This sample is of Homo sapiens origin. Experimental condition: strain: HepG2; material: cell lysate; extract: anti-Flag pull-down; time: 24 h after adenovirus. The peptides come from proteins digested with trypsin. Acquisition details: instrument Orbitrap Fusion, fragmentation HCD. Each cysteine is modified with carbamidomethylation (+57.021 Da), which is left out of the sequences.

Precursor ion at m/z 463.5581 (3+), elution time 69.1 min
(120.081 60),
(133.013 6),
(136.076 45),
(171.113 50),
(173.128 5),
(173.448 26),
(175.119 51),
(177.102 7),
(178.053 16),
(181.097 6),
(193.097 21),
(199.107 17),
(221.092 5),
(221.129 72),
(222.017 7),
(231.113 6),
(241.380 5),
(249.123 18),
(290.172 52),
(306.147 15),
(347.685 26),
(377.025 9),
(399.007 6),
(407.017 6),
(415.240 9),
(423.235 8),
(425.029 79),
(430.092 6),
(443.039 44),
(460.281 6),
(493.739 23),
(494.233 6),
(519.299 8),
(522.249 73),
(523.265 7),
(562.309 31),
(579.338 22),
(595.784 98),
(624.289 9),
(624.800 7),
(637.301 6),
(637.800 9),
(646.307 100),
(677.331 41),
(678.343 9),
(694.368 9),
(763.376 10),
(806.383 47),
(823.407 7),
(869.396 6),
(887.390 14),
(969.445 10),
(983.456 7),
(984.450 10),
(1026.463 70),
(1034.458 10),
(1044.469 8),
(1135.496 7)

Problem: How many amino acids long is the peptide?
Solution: It has 11 residues.

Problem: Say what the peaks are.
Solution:
175.119: y1
579.338: y4
290.172: y4++
694.368: y5
347.685: y5++
823.407: y6
493.739: y7++
522.249: y8++
595.784: y9++
646.307: y10++
199.107: b2
415.240: y3-NH3
562.309: y4-NH3
677.331: y5-NH3
806.383: y6-NH3
969.445: y7-NH3
1026.463: y8-NH3
637.301: y10-H2O++
637.800: y10-NH3++
181.097: b2-H2O
171.113: a2
193.097: internal GY-CO
221.092: internal GY
221.129: internal TF-CO
231.113: internal TF-H2O
249.123: internal TF
306.147: internal TFG
120.081: imm. F
136.076: imm. Y

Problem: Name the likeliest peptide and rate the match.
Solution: PTFGYEDFTRR - 99%